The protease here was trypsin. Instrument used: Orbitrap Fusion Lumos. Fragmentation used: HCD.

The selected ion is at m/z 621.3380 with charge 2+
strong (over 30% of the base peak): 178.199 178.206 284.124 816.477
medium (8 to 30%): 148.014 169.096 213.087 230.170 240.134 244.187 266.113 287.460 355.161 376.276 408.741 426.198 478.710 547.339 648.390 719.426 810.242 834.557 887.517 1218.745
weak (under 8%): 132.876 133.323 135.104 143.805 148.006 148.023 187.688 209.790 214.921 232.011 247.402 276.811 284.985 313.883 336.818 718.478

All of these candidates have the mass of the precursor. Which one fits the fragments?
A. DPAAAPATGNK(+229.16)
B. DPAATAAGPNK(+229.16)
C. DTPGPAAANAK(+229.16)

Answer: A, DPAAAPATGNK(+229.16). How many b and y ions does each candidate match? 11 for A, 5 for B and 1 for C.

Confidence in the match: firm, 99%
Peaks accounted for: int PA = 169.096, b2 = 213.087, tag ion = 230.170, int PAA = 240.134, b3-18 = 266.113, b3 = 284.124, b4 = 355.161, y1 = 376.276, y6^2+ = 408.741, b5 = 426.198, y3 = 547.339, y4 = 648.390, y5 = 719.426, y6 = 816.477, y7 = 887.517